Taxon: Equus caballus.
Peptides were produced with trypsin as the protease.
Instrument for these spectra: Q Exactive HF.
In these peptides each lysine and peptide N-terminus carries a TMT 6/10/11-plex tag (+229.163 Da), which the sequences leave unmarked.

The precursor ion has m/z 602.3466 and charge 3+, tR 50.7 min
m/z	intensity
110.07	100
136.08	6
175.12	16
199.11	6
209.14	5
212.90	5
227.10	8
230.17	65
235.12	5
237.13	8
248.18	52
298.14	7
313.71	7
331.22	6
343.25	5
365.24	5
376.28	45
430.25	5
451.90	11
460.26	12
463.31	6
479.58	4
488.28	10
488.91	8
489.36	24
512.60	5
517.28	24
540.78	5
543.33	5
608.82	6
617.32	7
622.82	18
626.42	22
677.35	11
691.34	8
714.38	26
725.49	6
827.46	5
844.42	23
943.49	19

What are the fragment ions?
376.28: y1
489.36: y2
626.42: y3
313.71: y3(2+)
725.49: y4
430.25: b2
543.33: b3
844.42: b6
943.49: b7
540.78: b8(2+)
209.14: int. VH-CO
237.13: int. VH
110.07: immonium H
230.17: whole tag

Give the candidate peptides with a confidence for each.
AEIGDEVHVHLK
P(correct): 0.99

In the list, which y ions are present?
y1, y2, y3 and y4.